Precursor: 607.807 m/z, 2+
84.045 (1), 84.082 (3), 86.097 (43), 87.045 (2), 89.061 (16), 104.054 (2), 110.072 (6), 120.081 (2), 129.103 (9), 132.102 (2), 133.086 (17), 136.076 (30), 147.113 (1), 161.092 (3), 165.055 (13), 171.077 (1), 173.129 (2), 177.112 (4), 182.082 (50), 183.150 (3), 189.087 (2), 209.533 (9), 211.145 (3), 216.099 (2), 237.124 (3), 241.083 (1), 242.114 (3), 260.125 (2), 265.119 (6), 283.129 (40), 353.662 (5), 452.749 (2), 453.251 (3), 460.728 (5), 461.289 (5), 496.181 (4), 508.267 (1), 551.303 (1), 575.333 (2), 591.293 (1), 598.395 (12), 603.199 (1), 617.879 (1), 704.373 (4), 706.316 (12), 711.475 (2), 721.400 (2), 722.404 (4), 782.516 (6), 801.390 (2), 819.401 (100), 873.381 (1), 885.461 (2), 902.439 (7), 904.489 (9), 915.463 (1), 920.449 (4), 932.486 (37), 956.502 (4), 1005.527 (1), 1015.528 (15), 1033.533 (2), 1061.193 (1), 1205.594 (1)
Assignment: IPIHNEDITY
Probability correct: 99%
Alternative assignments: none found
Mods: none
Elemental formula: C55H83N13O18
Calculated monoisotopic mass: 1213.5979 Da
Intensity explained: 70%
Cleavages seen: 7 of 9
Order not fixed by the main ion series: I1-P2, I3-H4
Peaks accounted for:
84.045 1 Imm-E-H2O
84.082 3 none
86.097 43 Imm-L/I
87.045 2 none
89.061 16 none
104.054 2 none
110.072 6 Imm-H
120.081 2 none
129.103 9 none
132.102 2 none
133.086 17 none
136.076 30 Imm-Y
147.113 1 none
161.092 3 none
165.055 13 none
171.077 1 none
173.129 2 none
177.112 4 none
182.082 50 y1
183.150 3 a2
189.087 2 none
209.533 9 none
211.145 3 b2
216.099 2 none
237.124 3 none
241.083 1 none
242.114 3 none
260.125 2 none
265.119 6 y2-H2O
283.129 40 y2
353.662 5 none
452.749 2 none
453.251 3 none
460.728 5 none
461.289 5 b4
496.181 4 int HNED
508.267 1 b9-H2O²⁺
551.303 1 none
575.333 2 b5
591.293 1 int PIHNE
598.395 12 none
603.199 1 none
617.879 1 none
704.373 4 b6
706.316 12 int PIHNED
711.475 2 none
721.400 2 none
722.404 4 none
782.516 6 none
801.390 2 b7-H2O
819.401 100 b7
873.381 1 y7-H2O
885.461 2 none
902.439 7 none
904.489 9 a8
915.463 1 b8-NH3
920.449 4 none
932.486 37 b8
956.502 4 none
1005.527 1 none
1015.528 15 b9-H2O
1033.533 2 b9
1061.193 1 none
1205.594 1 none

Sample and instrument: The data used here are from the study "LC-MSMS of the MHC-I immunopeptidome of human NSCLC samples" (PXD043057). Origin (species): Homo sapiens. Experimental condition: material: lung tumor tissue; clinical group: non-small cell lung carcinoma; extract: MHC class I immunoprecipitation (W6/32), eluted peptides. Note that the peptides were measured with no protease digestion. The instrument used was orbitrap.